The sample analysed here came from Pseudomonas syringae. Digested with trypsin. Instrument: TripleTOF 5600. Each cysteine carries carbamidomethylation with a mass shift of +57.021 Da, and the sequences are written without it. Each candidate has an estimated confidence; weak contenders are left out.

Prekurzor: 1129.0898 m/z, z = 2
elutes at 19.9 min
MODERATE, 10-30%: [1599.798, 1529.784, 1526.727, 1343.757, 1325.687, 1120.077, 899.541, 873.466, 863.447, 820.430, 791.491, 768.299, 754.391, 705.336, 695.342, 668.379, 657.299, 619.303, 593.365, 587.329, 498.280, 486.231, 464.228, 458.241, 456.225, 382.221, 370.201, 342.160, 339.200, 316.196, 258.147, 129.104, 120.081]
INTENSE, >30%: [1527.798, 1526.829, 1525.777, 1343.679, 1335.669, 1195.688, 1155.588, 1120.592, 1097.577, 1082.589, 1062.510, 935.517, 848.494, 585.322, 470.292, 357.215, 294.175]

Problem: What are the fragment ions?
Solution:
| m/z | ion |
|---|---|
| 120.08 | imm F |
| 129.10 | y1-H2O |
| 258.15 | b2 |
| 339.20 | b3-H2O |
| 357.22 | b3 |
| 470.29 | b4 |
| 585.32 | b5 |
| 593.37 | y5 |
| 754.39 | y14-H2O++ |
| 848.49 | y8 |
| 935.52 | y9 |
| 1062.51 | b9 |
| 1082.59 | y10 |
| 1120.08 | p-H2O++ |
| 1120.59 | p-NH3++ |
| 1195.69 | y11 |
| 1525.78 | y14 |

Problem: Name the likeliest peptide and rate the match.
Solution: EKVIDFSNELFSGPTSLVFK
ID confidence: 99%
Next best: none found